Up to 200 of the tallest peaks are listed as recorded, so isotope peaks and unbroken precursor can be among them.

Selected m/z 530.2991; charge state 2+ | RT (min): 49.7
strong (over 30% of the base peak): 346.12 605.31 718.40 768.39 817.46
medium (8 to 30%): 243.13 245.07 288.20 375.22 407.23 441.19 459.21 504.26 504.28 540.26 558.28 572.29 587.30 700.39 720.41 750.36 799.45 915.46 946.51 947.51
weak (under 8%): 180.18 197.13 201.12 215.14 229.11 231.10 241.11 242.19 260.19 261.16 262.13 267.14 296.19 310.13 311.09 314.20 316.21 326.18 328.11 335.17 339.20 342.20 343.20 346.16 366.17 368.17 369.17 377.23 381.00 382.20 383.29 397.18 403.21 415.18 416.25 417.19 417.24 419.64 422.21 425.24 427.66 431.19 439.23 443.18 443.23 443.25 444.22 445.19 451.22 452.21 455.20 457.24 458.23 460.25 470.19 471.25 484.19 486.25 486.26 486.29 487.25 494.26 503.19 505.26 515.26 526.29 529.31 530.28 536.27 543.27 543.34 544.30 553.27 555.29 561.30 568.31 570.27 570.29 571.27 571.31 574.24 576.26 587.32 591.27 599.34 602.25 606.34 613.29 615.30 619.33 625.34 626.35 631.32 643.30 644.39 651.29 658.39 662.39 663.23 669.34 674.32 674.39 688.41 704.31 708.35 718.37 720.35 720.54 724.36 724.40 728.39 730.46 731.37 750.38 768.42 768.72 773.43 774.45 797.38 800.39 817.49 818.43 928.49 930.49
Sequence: IEVLTEDLK 0.99
Modifications: none | Molecular formula: C47H82N10O17 | Theoretical neutral mass: 1058.5859 Da | Mass error: -2.2 ppm | Explained intensity: 39% | Bond coverage: 7 of 8 | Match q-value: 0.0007 | Neutral mass: 1058.584 Da | Residues the ladder does not order: L8-K9
Fragment annotation:
| m/z | ion |
|---|---|
| 215.14 | a2 |
| 242.19 | y2-H2O |
| 243.13 | b2 |
| 260.19 | y2 |
| 314.20 | a3 |
| 328.11 | int TED-H2O |
| 342.20 | b3 |
| 346.12 | int TED |
| 375.22 | y3 |
| 443.25 | int EVLT |
| 459.21 | int LTED |
| 486.25 | y4-H2O |
| 504.26 | y4 |
| 587.30 | y5-H2O |
| 605.31 | y5 |
| 700.39 | y6-H2O |
| 718.40 | y6 |
| 799.45 | y7-H2O |
| 800.39 | b7 |
| 817.46 | y7 |
| 928.49 | y8-H2O |
| 946.51 | y8 |

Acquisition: Protease used: trypsin. Instrument for these spectra: timsTOF Pro.